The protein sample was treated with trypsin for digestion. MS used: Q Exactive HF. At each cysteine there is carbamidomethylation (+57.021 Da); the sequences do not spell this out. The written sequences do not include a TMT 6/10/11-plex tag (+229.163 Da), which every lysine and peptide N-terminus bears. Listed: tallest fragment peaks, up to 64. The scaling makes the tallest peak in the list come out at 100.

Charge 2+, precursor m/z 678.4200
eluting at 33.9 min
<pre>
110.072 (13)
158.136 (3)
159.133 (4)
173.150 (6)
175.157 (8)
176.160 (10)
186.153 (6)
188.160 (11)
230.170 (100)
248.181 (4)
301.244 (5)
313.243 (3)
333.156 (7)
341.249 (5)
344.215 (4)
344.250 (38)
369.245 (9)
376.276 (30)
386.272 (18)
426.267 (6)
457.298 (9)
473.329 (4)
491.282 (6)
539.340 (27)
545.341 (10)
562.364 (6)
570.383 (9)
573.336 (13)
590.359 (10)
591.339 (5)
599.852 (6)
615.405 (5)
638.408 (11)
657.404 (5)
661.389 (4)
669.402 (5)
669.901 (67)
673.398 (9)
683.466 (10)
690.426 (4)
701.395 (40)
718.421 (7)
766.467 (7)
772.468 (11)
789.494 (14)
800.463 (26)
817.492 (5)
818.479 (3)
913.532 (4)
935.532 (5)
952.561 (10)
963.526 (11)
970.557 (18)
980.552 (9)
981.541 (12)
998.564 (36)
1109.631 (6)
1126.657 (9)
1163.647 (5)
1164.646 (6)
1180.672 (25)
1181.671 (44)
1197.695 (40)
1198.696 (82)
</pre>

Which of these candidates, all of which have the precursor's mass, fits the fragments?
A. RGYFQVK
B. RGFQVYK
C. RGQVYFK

Candidate B, RGFQVYK. Matches (b and y ions) = 5 for A, 11 for B and 5 for C.

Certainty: fairly confident, 90%
Peak labels:
m/z 230.170: intact tag
m/z 669.901: p-NH3++
m/z 701.395: b4-NH3
m/z 376.276: y1
m/z 539.340: y2
m/z 800.463: b5-NH3
m/z 386.272: b1
m/z 970.557: y6
m/z 789.494: a5
m/z 573.336: b3-NH3
m/z 638.408: y3
m/z 963.526: b6-NH3
m/z 952.561: a6
m/z 590.359: b3
m/z 980.552: b6
m/z 718.421: b4
m/z 766.467: y4
m/z 333.156: internal-GFQ
m/z 562.364: a3
m/z 426.267: b2-NH3
m/z 817.492: b5
m/z 913.532: y5
m/z 690.426: a4